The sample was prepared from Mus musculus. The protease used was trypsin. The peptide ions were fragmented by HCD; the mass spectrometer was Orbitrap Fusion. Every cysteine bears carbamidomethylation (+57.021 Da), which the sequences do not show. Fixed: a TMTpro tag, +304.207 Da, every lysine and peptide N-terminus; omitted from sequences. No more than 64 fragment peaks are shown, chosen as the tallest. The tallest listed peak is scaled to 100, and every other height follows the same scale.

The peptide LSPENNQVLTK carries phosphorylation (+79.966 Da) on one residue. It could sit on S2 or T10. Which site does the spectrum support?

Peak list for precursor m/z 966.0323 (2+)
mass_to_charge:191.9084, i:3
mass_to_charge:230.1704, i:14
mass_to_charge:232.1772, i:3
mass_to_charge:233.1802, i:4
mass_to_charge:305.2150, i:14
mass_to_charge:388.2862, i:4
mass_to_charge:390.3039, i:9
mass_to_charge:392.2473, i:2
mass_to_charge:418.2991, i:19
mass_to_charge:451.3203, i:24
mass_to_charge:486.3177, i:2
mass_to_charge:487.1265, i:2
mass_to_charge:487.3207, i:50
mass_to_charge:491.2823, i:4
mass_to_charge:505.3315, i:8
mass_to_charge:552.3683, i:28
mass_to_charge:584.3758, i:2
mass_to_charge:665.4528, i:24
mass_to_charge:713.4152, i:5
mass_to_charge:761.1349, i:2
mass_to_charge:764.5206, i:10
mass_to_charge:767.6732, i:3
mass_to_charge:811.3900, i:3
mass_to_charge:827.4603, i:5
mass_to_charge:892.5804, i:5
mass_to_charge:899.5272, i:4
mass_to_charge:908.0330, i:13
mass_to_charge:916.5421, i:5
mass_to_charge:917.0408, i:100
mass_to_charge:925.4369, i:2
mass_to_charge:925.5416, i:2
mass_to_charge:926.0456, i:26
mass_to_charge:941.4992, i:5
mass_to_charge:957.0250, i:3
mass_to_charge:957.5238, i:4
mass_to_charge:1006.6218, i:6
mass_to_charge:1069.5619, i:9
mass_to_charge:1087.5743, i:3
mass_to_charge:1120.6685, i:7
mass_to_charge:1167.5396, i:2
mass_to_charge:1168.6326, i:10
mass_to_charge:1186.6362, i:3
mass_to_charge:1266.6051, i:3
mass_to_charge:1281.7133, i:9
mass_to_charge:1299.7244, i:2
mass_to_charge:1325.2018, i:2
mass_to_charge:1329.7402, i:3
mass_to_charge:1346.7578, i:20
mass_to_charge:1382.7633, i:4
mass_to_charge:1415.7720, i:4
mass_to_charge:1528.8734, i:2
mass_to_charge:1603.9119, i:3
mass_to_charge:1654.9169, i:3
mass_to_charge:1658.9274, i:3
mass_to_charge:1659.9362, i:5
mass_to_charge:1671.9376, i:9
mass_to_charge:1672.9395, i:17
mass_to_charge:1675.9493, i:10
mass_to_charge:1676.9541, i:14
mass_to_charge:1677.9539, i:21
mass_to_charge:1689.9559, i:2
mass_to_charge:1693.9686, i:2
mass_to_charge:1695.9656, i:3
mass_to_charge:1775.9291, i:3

Checked against y2 at 552.3683, y3 at 665.4528 and y9 at 1346.7578: S2 fits, no fit for T10. Site assignment: S2 (LS[+79.9663]PENNQVLTK).

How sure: high
Peak identities:
precursor-H3PO4++ 917.0408
b2-H3PO4 487.3207
y2 552.3683
y3 665.4528
y1 451.3203
y9 1346.7578
b1 418.2991
intact tag 305.2150
b8-H3PO4 1168.6326
y4 764.5206
a1 390.3039
b7-H3PO4 1069.5619
b9-H3PO4 1281.7133
y7 1120.6685
y6 1006.6218
b4-H3PO4 713.4152
b6-H3PO4 941.4992
b5-H3PO4 827.4603
y5 892.5804
y10-H3PO4 1415.7720
precursor-NH3++ 957.5238
b10-H3PO4 1382.7633
b4 811.3900
precursor-H2O++ 957.0250
y9-NH3 1329.7402
b8 1266.6051
b7 1167.5396
b3-H3PO4 584.3758
b5 925.4369